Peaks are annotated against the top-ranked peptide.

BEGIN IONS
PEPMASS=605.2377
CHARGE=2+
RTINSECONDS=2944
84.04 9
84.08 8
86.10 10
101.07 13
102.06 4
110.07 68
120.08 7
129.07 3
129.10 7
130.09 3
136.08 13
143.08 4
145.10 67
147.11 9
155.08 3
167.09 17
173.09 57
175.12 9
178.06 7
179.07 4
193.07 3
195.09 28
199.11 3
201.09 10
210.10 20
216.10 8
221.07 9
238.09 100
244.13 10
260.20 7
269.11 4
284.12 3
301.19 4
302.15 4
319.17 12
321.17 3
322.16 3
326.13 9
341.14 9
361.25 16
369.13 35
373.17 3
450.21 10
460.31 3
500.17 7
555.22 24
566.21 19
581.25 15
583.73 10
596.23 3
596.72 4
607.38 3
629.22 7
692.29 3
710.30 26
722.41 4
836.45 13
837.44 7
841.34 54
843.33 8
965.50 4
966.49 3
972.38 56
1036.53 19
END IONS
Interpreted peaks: 84.04 immonium E-H2O, 102.06 immonium E, 110.07 immonium H, 175.12 y(1), 210.10 a(2), 238.09 b(2), 269.11 int. HM, 302.15 y(3)-NH3, 319.17 y(3), 341.14 a(3), 369.13 b(3), 450.21 y(4), 500.17 b(4), 555.22 y(9) 2+, 581.25 y(5), 596.23 precursor-H2O 2+, 596.72 precursor-NH3 2+, 629.22 b(5), 692.29 y(6)-H2O, 710.30 y(6), 841.34 y(7), 972.38 y(8)
ID: [+43.0058]-GHMMEMMGSR
Match probability: 0.99
Formula: C45H76N16O15S4; Theoretical neutral mass: 1208.4559 Da; Mass error: +4.1 ppm; Matched intensity: 52%; Backbone bonds with an ion: 8 of 9; From protein: Cyclic AMP-responsive element-binding protein 5 (CREB5, Q02930); Position in protein: 256-265; Precursor neutral mass: 1208.461 Da

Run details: Taxon: Homo sapiens. The peptide ions were fragmented by HCD.